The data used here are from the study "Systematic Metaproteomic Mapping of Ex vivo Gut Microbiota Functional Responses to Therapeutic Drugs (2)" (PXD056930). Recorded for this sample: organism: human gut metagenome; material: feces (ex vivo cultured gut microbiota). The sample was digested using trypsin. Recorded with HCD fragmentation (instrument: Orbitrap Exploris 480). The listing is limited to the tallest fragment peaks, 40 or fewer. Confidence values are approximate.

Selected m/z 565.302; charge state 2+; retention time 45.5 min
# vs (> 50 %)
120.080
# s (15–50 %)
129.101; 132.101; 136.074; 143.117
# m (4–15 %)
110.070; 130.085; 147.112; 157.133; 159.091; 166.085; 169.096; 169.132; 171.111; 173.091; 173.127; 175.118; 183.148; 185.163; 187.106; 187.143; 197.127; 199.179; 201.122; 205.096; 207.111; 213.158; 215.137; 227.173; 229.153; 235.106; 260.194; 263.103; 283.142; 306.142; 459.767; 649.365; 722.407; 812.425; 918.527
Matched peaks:
147.11 y_1
260.19 y_2
649.37 y_6
812.43 y_7
171.11 b_2
129.10 y_1-H2O
130.09 y_1-NH3
143.12 a_2
205.10 internal-GF
120.08 imm F
136.07 imm Y
Best hit: GLFYNAGFLK
Match confidence: 80%
Neutral mass: 1128.589 Da